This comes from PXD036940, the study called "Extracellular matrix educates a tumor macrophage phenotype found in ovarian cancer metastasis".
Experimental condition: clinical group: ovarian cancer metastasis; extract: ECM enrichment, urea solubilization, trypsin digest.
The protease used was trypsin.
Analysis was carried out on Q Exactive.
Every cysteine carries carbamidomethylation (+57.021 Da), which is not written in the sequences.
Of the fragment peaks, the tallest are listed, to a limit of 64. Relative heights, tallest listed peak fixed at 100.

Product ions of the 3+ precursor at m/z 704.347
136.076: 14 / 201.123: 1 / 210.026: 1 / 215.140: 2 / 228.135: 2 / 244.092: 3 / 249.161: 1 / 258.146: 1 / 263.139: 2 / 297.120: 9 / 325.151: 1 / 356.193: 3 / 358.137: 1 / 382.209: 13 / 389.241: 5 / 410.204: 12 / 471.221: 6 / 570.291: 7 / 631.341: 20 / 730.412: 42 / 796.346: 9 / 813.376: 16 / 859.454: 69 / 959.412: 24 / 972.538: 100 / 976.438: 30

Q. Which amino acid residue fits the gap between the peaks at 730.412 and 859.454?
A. It works out to 129.042, which fits glutamate (E) (residue mass 129.043).

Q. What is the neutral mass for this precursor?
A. That works out to 2110.019 Da: (m/z − 1.00728) × 3.

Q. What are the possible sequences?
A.
#1 VNENLENYYLEVNQLEK (confidence 0.99)

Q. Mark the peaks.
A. {"y3": 389.241, "y5": 631.341, "y6": 730.412, "y7": 859.454, "y8": 972.538, "b5": 570.291, "b7": 813.376, "b8": 976.438, "y2-H2O": 258.146, "b3-H2O": 325.151, "b7-NH3": 796.346, "b8-NH3": 959.412, "internal NL": 228.135, "internal NE": 244.092, "internal NQL": 356.193, "internal NEN": 358.137, "internal NENL": 471.221, "imm. Y": 136.076}